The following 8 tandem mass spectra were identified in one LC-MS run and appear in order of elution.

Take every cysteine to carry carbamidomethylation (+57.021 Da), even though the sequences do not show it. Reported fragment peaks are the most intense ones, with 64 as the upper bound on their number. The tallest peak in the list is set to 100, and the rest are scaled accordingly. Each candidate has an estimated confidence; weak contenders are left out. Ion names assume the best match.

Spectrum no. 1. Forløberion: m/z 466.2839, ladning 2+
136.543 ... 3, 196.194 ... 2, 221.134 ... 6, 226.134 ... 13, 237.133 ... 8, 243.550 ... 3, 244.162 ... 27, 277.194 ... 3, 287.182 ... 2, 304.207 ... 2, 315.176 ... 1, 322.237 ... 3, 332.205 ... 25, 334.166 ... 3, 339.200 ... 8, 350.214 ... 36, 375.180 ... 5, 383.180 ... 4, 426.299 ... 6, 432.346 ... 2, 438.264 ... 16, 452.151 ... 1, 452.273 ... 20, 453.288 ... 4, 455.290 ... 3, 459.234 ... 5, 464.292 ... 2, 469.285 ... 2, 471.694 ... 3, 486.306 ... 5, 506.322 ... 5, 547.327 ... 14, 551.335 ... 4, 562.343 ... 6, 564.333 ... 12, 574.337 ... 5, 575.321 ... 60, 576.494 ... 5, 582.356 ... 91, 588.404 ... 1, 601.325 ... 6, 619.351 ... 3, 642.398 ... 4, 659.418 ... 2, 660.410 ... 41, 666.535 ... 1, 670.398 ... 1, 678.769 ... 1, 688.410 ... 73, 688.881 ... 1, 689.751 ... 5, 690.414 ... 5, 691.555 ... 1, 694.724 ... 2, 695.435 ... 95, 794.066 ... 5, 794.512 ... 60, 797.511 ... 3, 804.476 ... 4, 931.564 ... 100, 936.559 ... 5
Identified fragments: 244.162: y2 +PK, 582.356: y5 +PQL, 695.435: y6 +L, 794.512: y7 +V, 237.133: b2 +HV, 350.214: b3 +L, 575.321: b5 +PQ, 688.410: b6 +L, 332.205: b3-H2O, 670.398: b6-H2O, 547.327: a5, 660.410: a6, 931.564: precursor, 339.200: internal LPQ, 438.264: internal VLPQ
Match: HVLPQLPK
How sure: 99%
Calculated monoisotopic mass: 930.5651 Da; Cleavages seen: 5 of 7; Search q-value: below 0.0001

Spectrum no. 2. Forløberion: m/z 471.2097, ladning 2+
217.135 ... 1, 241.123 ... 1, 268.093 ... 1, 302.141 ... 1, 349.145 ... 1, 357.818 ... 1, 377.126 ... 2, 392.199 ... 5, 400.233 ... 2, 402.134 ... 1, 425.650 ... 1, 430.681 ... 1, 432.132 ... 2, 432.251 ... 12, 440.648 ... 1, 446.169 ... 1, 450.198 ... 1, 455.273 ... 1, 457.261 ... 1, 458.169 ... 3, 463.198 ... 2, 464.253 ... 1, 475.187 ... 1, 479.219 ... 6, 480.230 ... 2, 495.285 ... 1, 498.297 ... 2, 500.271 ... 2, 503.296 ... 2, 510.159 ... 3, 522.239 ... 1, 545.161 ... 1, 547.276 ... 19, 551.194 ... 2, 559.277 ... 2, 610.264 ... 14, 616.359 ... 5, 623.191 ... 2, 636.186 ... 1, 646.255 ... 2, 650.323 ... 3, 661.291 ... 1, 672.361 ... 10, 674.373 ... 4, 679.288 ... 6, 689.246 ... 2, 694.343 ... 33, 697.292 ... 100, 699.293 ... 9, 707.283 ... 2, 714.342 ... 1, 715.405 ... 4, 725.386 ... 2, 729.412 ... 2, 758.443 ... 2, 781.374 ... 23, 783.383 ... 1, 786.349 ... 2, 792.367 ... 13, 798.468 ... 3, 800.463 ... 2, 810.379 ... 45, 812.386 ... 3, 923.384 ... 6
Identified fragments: 392.199: y3 +NMK, 479.219: y4 +S, 610.264: y5 +M, 697.292: y6 +S, 349.145: y6²⁺, 810.379: y7 +L, 463.198: b4, 679.288: y6-H2O, 792.367: y7-H2O, 646.255: b6-H2O, 217.135: a2
Match: MLSMSNMK
How sure: 99%
Calculated monoisotopic mass: 940.4180 Da; Cleavages seen: 5 of 7; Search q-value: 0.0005

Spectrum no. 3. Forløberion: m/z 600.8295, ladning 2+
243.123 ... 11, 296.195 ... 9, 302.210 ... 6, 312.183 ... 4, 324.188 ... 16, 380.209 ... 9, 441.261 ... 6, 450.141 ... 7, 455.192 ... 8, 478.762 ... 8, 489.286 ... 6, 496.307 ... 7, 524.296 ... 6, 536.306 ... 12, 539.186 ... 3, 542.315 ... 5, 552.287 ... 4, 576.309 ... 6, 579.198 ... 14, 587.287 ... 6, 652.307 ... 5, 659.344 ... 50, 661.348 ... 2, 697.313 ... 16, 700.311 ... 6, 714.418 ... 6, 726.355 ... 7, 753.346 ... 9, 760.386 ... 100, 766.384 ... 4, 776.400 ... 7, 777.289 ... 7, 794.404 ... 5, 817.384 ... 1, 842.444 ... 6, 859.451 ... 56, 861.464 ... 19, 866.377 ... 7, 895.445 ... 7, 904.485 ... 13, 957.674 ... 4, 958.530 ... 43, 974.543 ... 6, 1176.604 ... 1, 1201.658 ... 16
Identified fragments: 659.344: y7, 760.386: y8 +T, 859.451: y9 +V, 958.530: y10 +V, 536.306: y11²⁺ +L, 441.261: b4, 542.315: b5 +T, 842.444: y9-NH3, 324.188: b3-H2O, 524.296: b5-H2O
Match: ELVVTGNGGNLK
How sure: 90%
Calculated monoisotopic mass: 1199.6510 Da; Cleavages seen: 5 of 11; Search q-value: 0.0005

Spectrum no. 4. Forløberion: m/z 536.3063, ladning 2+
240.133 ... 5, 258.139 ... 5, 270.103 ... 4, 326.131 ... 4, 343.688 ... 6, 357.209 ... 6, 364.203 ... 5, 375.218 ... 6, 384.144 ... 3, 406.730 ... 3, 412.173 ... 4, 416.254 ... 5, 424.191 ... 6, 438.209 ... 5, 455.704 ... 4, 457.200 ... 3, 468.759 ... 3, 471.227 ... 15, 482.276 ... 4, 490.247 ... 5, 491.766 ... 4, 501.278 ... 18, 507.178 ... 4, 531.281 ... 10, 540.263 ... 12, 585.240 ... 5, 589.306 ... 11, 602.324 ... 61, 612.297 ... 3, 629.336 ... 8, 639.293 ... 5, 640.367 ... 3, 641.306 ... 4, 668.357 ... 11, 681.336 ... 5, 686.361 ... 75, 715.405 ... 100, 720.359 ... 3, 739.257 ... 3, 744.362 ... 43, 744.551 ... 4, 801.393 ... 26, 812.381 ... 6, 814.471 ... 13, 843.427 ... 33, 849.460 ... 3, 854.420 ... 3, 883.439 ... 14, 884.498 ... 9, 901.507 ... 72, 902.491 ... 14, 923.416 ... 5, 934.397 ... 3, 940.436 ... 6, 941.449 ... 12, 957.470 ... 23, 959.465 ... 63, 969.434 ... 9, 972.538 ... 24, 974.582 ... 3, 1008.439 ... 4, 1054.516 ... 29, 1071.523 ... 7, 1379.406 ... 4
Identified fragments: 416.254: y3 +QIR, 531.281: y4 +D, 602.324: y5 +A, 715.405: y6 +I, 814.471: y7 +V, 901.507: y8 +S, 972.538: y9 +A, 258.139: b3 +VAS, 357.209: b4 +V, 240.133: b3-H2O
Match: VASVIADQIR
How sure: 99%
Calculated monoisotopic mass: 1070.6084 Da; Cleavages seen: 7 of 9; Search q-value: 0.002

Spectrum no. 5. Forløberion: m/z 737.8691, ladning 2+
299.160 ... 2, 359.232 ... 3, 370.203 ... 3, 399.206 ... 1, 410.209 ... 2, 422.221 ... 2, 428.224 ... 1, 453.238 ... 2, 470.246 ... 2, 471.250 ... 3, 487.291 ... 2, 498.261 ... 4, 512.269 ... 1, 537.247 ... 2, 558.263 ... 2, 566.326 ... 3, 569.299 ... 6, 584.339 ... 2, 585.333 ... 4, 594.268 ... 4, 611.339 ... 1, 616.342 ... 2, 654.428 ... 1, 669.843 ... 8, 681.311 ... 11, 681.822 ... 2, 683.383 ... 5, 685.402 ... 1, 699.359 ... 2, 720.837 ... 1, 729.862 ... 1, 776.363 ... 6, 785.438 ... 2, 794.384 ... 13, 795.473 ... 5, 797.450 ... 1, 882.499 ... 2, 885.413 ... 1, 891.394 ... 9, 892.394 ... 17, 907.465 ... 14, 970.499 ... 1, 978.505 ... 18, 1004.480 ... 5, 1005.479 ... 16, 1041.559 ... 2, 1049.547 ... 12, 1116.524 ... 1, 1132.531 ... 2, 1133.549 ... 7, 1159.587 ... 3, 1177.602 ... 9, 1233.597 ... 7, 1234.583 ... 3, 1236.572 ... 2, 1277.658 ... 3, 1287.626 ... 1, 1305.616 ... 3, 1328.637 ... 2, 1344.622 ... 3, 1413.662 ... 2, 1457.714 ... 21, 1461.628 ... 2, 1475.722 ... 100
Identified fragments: 359.232: y3 +ALR, 487.291: y4 +Q, 616.342: y5 +E, 776.363: y6 +C, 891.394: y7 +D, 1004.480: y8 +L, 1132.531: y9 +Q, 1233.597: y10 +T, 681.311: y12²⁺ +GA, 471.250: b5, 584.339: b6 +L, 699.359: b7 +D, 558.263: y9-NH3²⁺, 1344.622: y12-NH3, 453.238: b5-H2O, 566.326: b6-H2O
Match: LGATQLDCEQALR
How sure: 90%
Calculated monoisotopic mass: 1473.7246 Da; Cleavages seen: 9 of 12; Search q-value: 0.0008

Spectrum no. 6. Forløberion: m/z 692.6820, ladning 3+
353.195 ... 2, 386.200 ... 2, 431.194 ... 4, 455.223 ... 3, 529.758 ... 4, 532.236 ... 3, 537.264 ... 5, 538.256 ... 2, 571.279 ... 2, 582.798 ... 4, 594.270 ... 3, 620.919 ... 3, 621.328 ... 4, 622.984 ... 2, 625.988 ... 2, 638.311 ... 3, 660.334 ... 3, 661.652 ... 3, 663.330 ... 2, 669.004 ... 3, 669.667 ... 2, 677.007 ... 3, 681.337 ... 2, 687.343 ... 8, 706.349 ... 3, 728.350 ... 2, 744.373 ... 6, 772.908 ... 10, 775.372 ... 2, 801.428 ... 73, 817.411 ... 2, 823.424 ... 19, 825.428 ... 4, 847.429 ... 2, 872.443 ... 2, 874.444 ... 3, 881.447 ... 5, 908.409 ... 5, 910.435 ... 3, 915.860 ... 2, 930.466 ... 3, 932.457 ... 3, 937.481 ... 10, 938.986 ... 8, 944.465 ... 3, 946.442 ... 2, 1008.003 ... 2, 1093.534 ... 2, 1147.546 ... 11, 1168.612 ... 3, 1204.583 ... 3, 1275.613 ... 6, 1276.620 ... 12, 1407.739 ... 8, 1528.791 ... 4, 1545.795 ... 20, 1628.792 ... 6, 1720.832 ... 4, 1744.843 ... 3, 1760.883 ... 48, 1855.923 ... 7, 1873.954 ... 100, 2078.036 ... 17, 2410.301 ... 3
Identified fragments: 801.428: y7, 1168.612: y11, 772.908: y15²⁺, 823.424: y16²⁺ +T, 1760.883: y17 +D, 1873.954: y18 +L, 937.481: y18²⁺, 669.004: y19³⁺ +M, 431.194: b4, 532.236: b5 +T, 908.409: b9, 1147.546: b12 +PAA, 1275.613: b13 +Q, 638.311: b13²⁺, 687.343: y6-NH3, 1628.792: y16-NH3, 872.443: y17-NH3²⁺, 1855.923: y18-H2O, 529.758: b11-H2O²⁺, 728.350: b15-H2O²⁺
Match: AMLDTPAHAPAAQPTVLDEK
How sure: 90%
Calculated monoisotopic mass: 2075.0357 Da; Cleavages seen: 8 of 19; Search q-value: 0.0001

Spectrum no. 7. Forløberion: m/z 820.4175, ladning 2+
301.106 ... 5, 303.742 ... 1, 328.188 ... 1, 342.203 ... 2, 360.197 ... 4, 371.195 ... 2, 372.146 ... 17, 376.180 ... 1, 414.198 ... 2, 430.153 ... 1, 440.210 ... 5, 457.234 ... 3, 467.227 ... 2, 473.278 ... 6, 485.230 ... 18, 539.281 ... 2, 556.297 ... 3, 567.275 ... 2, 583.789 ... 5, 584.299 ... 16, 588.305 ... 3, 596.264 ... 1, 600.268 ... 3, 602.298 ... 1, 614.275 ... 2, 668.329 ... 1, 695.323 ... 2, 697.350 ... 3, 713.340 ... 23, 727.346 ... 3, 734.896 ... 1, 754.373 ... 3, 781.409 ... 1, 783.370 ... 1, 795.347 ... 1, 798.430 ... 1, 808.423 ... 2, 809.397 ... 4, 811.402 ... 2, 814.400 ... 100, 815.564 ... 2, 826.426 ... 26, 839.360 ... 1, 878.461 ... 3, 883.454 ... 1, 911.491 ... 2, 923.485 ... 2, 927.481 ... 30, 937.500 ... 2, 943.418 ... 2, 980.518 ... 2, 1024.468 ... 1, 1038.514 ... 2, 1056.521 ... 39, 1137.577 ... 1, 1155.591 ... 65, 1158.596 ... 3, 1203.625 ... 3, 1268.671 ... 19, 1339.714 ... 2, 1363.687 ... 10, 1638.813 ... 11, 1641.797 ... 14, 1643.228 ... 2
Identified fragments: 360.197: y3 +GQR, 473.278: y4 +L, 588.305: y5 +D, 814.400: y7 +PE, 927.481: y8 +L, 1056.521: y9 +E, 1155.591: y10 +V, 1268.671: y11 +I, 1339.714: y12 +A, 372.146: b4, 485.230: b5 +I, 584.299: b6 +V, 713.340: b7 +E, 826.426: b8 +L, 923.485: b9 +P, 1038.514: y9-H2O, 1137.577: y10-H2O, 467.227: b5-H2O, 567.275: b6-NH3, 695.323: b7-H2O, 808.423: b8-H2O, 809.397: b8-NH3, 457.234: a5, 798.430: a8, 811.402: precursor-H2O²⁺, 414.198: internal DLGQ
Match: DGQAIVELPEDLGQR
How sure: 99%
Calculated monoisotopic mass: 1638.8213 Da; Cleavages seen: 10 of 14; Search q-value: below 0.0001

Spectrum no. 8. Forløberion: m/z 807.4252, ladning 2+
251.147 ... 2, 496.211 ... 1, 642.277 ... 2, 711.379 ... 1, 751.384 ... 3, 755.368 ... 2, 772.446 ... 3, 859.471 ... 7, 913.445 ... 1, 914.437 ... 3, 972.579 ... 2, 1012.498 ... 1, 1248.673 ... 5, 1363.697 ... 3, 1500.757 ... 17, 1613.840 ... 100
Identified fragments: 772.446: y7, 859.471: y8 +S, 972.579: y9 +I, 1248.673: y11 +EF, 1363.697: y12 +D, 1500.757: y13 +H, 251.147: b2 +IH, 642.277: b5 +DEF, 755.368: b6 +I, 913.445: b8 +SA, 1012.498: b9 +V, 1613.840: precursor
Match: IHDEFISAVQDVLK
How sure: 99%
Calculated monoisotopic mass: 1612.8461 Da; Cleavages seen: 8 of 13; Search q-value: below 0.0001

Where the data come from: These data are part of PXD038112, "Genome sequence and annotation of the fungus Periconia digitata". The analysed material came from Periconia digitata. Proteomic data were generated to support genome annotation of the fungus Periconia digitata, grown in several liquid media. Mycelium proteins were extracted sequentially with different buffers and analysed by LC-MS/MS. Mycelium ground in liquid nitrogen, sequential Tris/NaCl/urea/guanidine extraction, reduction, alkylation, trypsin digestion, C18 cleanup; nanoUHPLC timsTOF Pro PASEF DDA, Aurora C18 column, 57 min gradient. Sample details: strain: Y3 (CNCM I-4278); material: mycelium. Proteins were proteolysed with trypsin. Analysis was carried out on timsTOF Pro.